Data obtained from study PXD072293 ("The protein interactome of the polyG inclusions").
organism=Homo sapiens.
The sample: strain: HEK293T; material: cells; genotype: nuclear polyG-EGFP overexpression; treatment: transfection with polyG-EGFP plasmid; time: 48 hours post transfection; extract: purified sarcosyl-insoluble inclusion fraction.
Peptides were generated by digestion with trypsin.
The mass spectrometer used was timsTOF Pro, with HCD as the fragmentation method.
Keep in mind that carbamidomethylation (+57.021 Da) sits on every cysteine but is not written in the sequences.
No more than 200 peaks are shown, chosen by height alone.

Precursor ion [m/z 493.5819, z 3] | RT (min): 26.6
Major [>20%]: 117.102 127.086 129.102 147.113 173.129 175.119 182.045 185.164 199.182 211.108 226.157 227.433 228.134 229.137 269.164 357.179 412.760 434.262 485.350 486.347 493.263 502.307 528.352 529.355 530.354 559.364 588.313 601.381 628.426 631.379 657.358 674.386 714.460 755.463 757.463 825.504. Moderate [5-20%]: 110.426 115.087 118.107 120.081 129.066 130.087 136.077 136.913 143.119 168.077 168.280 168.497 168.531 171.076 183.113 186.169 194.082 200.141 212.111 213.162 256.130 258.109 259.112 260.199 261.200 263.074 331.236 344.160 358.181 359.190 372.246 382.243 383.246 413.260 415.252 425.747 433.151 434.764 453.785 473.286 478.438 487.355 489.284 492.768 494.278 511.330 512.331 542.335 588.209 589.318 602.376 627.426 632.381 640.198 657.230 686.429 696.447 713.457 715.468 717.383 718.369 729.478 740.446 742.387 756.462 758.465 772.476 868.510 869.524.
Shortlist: not identified
Precursor neutral mass: 1477.724 Da